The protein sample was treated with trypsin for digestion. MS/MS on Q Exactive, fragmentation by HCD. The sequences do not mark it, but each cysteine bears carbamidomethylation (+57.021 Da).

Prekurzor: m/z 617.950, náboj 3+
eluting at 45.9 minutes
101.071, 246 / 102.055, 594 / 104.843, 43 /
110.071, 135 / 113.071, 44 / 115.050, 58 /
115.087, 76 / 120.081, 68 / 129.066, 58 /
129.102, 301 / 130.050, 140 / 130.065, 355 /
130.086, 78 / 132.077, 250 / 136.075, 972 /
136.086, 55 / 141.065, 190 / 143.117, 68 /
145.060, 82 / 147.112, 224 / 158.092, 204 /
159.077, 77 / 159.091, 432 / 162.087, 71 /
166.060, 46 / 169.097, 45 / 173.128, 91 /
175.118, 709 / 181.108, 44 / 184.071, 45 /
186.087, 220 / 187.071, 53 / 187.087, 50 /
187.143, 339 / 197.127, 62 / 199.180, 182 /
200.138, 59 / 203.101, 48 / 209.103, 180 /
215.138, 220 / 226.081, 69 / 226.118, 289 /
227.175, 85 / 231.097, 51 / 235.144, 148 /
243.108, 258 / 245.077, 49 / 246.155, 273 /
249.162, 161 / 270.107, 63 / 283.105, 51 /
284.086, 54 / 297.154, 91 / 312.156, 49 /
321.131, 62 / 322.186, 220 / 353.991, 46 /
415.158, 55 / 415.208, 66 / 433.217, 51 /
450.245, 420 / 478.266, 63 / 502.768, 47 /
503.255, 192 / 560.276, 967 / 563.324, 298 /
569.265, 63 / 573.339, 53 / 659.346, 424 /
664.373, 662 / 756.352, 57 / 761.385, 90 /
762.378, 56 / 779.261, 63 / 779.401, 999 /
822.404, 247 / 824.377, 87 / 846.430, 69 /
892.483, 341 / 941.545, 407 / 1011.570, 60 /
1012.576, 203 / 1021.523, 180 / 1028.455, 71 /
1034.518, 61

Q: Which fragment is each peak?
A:
| m/z | ion |
|---|---|
| 175.12 | y_1 |
| 322.19 | y_2 |
| 450.25 | y_3 |
| 563.32 | y_4 |
| 664.37 | y_5 |
| 779.40 | y_6 |
| 892.48 | y_7 |
| 1021.52 | y_8 |
| 243.11 | b_2 |
| 415.16 | b_4 |
| 158.09 | y_1-NH3 |
| 433.22 | y_3-NH3 |
| 761.39 | y_6-H2O |
| 762.38 | y_6-NH3 |
| 226.08 | b_2-NH3 |
| 283.11 | b_3-NH3 |
| 101.07 | Imm-Q |
| 102.06 | Imm-E |
| 120.08 | Imm-F |

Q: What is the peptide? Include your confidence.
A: NQGDEEGTEIDTLQFR (prob. 0.99)

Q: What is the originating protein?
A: DNA-directed RNA polymerases I and III subunit RPAC1 (POLR1C, O15160), residues 126 to 141.

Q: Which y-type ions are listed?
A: y1, y2, y3, y4, y5, y6, y7 and y8.

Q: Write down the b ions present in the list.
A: b2 and b4.